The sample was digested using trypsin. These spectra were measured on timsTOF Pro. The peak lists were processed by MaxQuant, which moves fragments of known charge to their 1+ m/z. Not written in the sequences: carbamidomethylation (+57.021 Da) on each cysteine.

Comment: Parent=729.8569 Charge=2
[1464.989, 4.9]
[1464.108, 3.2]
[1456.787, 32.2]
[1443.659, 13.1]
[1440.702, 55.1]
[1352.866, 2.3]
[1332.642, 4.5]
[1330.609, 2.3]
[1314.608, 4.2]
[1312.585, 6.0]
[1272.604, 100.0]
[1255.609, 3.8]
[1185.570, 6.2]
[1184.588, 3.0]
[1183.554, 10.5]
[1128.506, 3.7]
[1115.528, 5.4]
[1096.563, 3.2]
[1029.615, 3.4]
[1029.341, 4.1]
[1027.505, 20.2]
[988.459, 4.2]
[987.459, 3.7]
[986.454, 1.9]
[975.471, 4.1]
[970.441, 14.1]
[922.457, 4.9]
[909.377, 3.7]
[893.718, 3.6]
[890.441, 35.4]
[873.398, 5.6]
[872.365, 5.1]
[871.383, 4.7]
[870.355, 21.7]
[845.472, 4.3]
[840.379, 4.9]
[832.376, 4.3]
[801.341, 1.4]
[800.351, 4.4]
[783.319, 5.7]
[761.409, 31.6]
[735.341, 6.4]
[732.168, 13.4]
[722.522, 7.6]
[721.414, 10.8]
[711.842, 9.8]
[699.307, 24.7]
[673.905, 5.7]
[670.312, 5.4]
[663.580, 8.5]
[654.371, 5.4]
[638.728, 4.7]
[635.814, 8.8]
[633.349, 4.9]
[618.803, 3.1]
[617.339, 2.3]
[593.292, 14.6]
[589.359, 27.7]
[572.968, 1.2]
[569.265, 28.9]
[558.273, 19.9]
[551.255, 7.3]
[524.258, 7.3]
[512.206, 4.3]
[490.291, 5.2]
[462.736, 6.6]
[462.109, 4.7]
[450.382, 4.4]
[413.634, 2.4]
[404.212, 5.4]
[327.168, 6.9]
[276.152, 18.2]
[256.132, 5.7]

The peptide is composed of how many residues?
Its length is 13 residues.

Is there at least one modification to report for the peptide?
Yes, specifically hydroxyisobutyrylation on K11.

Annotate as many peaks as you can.
256.13 [b3-H2O], 276.15 [y2], 327.17 [b4-H2O], 490.29 [y3], 551.26 [b6-H2O], 558.27 [int(DVK[hydroxyisobutyryl]E)], 569.27 [b6], 589.36 [y4], 593.29 [y10^2], 761.41 [y6], 870.36 [b9], 890.44 [y7], 1027.51 [y8], 1183.55 [b11], 1185.57 [y10], 1272.60 [y11], 1312.59 [b12]

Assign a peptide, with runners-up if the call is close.
SVSASHEGDVK[hydroxyisobutyryl]EK
How sure: 0.90

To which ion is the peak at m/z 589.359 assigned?
m/z 589.359 is identified as y4, representing the last 4 residues (VKEK), charge 1+.

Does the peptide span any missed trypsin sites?
No site was missed.